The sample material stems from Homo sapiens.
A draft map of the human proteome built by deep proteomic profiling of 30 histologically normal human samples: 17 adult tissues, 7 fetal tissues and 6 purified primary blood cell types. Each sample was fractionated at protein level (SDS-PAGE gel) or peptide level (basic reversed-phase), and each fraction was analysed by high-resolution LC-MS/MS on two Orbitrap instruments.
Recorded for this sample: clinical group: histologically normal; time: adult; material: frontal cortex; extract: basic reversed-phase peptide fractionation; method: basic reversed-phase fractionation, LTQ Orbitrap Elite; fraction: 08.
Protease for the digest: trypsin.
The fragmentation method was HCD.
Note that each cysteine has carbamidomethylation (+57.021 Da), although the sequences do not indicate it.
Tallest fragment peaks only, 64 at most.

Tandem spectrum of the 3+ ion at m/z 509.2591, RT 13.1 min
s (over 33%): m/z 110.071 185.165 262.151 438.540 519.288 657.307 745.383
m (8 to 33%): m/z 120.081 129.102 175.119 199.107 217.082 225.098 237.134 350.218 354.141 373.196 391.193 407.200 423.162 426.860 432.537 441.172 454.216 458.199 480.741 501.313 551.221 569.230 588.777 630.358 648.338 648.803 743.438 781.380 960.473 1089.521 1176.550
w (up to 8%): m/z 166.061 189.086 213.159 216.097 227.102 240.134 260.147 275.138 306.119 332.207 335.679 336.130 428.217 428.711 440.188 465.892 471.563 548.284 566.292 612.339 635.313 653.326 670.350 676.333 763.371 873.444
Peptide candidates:
#1 IVHSESQPEKESR (confidence 99%)
Modifications: none | Monoisotopic mass: 1524.7532 Da | Share of listed intensity explained: 75% | Taxon: Homo sapiens | Precursor neutral mass: 1524.755 Da | Order taken from the database: none
Fragment annotation:
Imm-H 110.071
y1 175.119
a2 185.165
internal SE-CO 189.086
internal PE-CO 199.107
b2 213.159
internal SQ 216.097
internal SE 217.082
internal HS 225.098
internal PE 227.102
internal VH 237.134
y4^2+ 260.147
y2 262.151
b3-H2O 332.207
internal HSE-H2O 336.130
b3 350.218
internal HSE 354.141
y6^2+ 373.196
y3 391.193
y7-H2O^2+ 428.217
y7-NH3^2+ 428.711
y11^3+ 438.540
internal HSES 441.172
y12^3+ 471.563
y8^2+ 480.741
y4 519.288
b5-H2O 548.284
b5 566.292
y10^2+ 588.777
b6-H2O 635.313
y5 648.338
b6 653.326
y11^2+ 657.307
b12^2+ 676.333
y6 745.383
b7-H2O 763.371
b7 781.380
y7 873.444
y8 960.473
y9 1089.521
y10 1176.550